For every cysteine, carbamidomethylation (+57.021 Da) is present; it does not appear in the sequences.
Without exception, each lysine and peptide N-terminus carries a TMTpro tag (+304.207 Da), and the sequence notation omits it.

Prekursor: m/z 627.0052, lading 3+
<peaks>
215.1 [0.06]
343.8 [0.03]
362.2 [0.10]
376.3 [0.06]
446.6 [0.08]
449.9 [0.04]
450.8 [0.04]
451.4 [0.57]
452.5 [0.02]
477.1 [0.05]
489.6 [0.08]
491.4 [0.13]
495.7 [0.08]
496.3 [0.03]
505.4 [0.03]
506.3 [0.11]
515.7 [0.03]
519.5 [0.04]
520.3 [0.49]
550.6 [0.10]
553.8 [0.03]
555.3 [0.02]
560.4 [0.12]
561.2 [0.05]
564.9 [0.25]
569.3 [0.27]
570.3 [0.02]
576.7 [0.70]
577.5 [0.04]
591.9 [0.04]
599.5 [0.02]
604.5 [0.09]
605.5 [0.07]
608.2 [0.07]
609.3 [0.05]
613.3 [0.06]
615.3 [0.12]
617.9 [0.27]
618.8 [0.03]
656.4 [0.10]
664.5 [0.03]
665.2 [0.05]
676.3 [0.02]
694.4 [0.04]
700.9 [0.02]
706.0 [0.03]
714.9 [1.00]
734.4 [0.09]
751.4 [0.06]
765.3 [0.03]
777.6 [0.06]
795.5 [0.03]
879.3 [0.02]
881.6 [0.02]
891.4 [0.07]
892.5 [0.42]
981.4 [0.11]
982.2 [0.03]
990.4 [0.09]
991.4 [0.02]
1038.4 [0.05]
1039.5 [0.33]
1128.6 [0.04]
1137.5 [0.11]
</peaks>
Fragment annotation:
  451.4 y1 +K
  550.6 y2 +V
  664.5 y3 +N
  449.9 y5^2+ +FS
  795.5 b4
  981.4 b5 +W
  491.4 b5^2+
  1128.6 b6 +F
  564.9 b6^2+
  714.9 b9^2+ +SNV
  734.4 y4-17
  777.6 b4-18
  656.4 b8-18^2+
  452.5 y1 M+1
  982.2 b5 M+1
Interpretation: NFNDWFSNVK
Certainty: 0.90
Next best: none
Modified residues: only the fixed ones
Elemental formula: C75[13C]14H129N17[15N]4O23
Precursor error: +0.9 ppm
Bond coverage: 6 of 9
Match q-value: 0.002
Protein's organism: Mus musculus

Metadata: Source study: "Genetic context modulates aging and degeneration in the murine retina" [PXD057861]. Sample organism: Mus musculus. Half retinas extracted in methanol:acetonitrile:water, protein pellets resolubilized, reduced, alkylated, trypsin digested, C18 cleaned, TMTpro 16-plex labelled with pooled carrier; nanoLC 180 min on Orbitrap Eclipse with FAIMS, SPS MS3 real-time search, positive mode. The sample: material: retina; mixed conditions: nine mouse strains at 4, 12 and 18 months, both sexes, plus pooled carrier channel. Digest: trypsin. Spectra were recorded on Orbitrap Eclipse using CID fragmentation. Fragment masses are of low resolution, good to about 0.5 m/z.